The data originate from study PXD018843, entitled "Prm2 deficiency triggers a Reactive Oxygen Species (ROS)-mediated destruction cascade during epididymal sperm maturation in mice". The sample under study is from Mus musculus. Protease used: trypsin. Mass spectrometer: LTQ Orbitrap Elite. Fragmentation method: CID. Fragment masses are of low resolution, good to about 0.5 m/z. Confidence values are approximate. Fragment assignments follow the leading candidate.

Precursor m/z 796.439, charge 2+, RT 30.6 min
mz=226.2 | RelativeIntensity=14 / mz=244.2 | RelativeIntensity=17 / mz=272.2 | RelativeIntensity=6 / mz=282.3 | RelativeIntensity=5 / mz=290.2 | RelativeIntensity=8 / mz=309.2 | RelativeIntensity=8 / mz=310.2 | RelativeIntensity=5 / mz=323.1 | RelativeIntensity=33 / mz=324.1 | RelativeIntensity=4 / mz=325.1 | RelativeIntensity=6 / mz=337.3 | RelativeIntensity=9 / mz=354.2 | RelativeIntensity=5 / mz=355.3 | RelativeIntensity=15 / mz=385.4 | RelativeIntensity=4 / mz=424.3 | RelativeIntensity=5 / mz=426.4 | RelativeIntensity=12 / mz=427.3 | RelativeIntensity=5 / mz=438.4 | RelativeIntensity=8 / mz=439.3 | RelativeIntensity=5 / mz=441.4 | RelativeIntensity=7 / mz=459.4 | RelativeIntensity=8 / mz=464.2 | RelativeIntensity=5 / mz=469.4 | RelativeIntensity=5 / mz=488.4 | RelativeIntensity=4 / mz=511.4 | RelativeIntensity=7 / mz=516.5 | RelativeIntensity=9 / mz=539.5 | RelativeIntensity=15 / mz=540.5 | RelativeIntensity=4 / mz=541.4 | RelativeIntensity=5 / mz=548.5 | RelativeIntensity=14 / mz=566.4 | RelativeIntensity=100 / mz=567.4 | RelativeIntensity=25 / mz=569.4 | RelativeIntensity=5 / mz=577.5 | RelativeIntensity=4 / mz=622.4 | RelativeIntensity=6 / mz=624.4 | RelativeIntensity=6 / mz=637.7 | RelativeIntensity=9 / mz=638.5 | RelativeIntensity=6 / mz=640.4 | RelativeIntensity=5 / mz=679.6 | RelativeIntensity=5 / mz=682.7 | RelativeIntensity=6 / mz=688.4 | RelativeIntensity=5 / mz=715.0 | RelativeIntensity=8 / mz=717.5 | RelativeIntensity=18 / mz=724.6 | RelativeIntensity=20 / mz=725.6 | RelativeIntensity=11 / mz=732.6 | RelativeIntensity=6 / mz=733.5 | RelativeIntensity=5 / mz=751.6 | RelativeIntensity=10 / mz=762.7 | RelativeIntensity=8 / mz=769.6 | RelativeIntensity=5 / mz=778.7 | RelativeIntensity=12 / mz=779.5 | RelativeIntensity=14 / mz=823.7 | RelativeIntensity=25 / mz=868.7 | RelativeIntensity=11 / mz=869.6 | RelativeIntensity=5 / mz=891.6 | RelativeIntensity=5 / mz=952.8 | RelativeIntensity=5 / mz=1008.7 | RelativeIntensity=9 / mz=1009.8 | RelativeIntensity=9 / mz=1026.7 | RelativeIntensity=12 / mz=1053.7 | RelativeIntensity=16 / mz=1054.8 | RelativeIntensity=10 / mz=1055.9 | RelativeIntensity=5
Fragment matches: 566.4 is y5, 567.4 is y5 M+1, 823.7 is y8, 724.6 is y7, 244.2 is y2, 1053.7 is y10, 355.3 is b4, 539.5 is b6, 548.5 is y5-H2O, 226.2 is b3, 426.4 is b5, 1026.7 is b11, 868.7 is b9, 725.6 is y7 M+1, 1054.8 is y10 M+1, 637.7 is y6, 1008.7 is b11-H2O, 337.3 is b4-H2O, 511.4 is a6, 622.4 is b7-H2O, 469.4 is y4, 952.8 is y9, 769.6 is b8, 869.6 is b9 M+1, 640.4 is b7, 540.5 is b6 M+1
Putative peptide: PGAEALTEVSAPPKPK [secure, 99%]
Bond coverage: 11 of 15; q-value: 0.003; Precursor neutral mass: 1590.863 Da